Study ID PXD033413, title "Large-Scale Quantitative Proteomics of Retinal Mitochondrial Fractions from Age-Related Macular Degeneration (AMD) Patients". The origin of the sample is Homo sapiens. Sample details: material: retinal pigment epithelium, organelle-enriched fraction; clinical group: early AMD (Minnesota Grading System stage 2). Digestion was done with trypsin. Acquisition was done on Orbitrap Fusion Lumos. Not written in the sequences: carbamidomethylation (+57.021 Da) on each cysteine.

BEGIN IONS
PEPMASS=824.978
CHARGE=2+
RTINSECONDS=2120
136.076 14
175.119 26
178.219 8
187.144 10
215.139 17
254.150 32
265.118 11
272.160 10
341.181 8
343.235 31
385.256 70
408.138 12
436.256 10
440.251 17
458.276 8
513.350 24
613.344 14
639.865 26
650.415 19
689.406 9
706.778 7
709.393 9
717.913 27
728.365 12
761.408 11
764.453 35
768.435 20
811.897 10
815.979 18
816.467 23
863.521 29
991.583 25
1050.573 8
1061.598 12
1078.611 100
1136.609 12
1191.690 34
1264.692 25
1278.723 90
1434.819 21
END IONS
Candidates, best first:
  LTGVSISQVNHKPLR (high, 99%)
Intensity explained: 81%; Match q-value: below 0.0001; Source protein: Flotillin-1 (FLOT1, O75955); Measured neutral mass: 1647.941 Da
Peak assignments:
m/z 175.12: y1
m/z 385.26: y3
m/z 513.35: y4
m/z 650.42: y5
m/z 764.45: y6
m/z 863.52: y7
m/z 991.58: y8
m/z 1078.61: y9
m/z 1191.69: y10
m/z 1278.72: y11
m/z 639.87: y11(2+)
m/z 689.41: y12(2+)
m/z 1434.82: y13
m/z 717.91: y13(2+)
m/z 768.44: y14(2+)
m/z 215.14: b2
m/z 272.16: b3
m/z 1136.61: b11
m/z 1264.69: b12
m/z 709.39: y13-NH3(2+)
m/z 254.15: b3-H2O
m/z 440.25: b5-H2O
m/z 187.14: a2
m/z 815.98: prec-H2O(2+)
m/z 816.47: prec-NH3(2+)